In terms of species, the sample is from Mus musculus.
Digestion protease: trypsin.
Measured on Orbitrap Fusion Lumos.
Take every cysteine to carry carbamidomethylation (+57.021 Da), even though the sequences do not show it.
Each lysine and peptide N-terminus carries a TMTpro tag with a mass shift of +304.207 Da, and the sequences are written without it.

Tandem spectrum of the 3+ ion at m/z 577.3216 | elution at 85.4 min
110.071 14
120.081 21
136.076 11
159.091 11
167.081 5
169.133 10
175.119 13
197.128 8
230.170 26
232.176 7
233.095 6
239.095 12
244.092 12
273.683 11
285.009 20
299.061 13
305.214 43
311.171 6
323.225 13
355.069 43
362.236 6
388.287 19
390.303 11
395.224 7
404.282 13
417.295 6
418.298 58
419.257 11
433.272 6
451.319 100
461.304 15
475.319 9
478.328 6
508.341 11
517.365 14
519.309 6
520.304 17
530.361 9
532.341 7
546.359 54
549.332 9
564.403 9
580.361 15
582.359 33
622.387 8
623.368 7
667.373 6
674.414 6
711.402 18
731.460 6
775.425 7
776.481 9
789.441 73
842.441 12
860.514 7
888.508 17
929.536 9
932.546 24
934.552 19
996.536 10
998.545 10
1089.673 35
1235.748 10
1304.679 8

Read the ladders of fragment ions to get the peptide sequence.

The 3+ precursor at m/z 577.3216 corresponds to a neutral mass of 1728.943 Da.

From a start of water plus a proton (19.018), the y ions read from the C-terminal end:
y1 451.319: +432.301 = K(+304.21)
y2 582.359: +131.040 = M
y3 711.402: +129.043 = E
y4 842.441: +131.039 = M
Subtracting the last y ion from MH+: 887.51 = an unread stretch

In the b series, reading runs from the N-terminus and begins at a proton (1.007):
b1 418.298: +417.291 = L/I with the terminal +304.21
b2 546.359: +128.061 = Q
b3 674.414: +128.055 = Q
b4 789.441: +115.027 = D
b5 888.508: +99.067 = V

The spectrum matches LQQDVMEMK, whose calculated mass is 1728.940 Da. Telling L from I takes more than these masses.

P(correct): 0.99
Peak annotations: 451.319: y1; 582.359: y2; 711.402: y3; 842.441: y4; 418.298: b1; 546.359: b2; 674.414: b3; 789.441: b4; 888.508: b5; 390.303: a1; 860.514: a5; 305.214: whole tag